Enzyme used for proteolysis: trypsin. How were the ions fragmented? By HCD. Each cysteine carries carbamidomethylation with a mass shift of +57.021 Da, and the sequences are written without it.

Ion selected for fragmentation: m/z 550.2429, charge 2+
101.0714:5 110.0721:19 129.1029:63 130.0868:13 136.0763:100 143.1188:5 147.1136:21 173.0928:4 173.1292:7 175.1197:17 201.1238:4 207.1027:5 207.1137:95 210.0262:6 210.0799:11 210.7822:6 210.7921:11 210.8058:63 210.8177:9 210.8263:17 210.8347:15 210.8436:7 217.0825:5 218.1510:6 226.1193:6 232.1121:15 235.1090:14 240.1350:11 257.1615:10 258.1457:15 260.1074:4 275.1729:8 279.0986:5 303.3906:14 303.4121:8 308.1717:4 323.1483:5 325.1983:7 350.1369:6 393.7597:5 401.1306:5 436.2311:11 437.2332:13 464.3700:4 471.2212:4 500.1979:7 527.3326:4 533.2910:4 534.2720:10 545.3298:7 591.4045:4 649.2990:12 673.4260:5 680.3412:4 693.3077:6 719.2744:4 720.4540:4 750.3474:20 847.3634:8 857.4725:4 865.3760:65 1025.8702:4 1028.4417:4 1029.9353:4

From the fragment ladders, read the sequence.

For precursor m/z 550.2429 and charge 2+: neutral mass 1098.471 Da.

y series | from C-terminus | start H2O + H+ (19.018):
y1 147.1136: +128.0958 = K
y2 275.1729: +128.0593 = Q
y4 534.2720: +259.0991 = a mass that would fit C(+57.02) + V, or M + Q
y5 649.2990: +115.0270 = D
y6 750.3474: +101.0484 = T
y7 865.3760: +115.0286 = D
y8 1028.4417: +163.0657 = Y
MH+ minus the last y ion: 71.04 = A

Reading the b ions from the N-terminus, with a proton (1.007) as the start:
b2 235.1090: +234.1017 = a mass that would fit A + Y, or F + S, or H + P
b3 350.1369: +115.0279 = D

Together the steps give AYDTD<gap 259.0991>QK, with each open stretch written as its mass.

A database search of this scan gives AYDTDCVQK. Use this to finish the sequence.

C[Carbamidomethyl]V weighs 259.099, for the gap of 259.0991.
The whole peptide comes to 1098.465 Da, against 1098.471 measured.

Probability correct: 0.99
Explained peaks:
- 101.0714: Q immonium
- 129.1029: y1-H2O
- 130.0868: y1-NH3
- 136.0763: Y immonium
- 147.1136: y1
- 207.1137: a2
- 217.0825: int. DT
- 232.1121: int. CV-CO
- 235.1090: b2
- 257.1615: y2-H2O
- 258.1457: y2-NH3
- 260.1074: int. CV
- 275.1729: y2
- 279.0986: int. YD
- 350.1369: b3
- 534.2720: y4
- 649.2990: y5
- 750.3474: y6
- 847.3634: y7-H2O
- 865.3760: y7
- 1028.4417: y8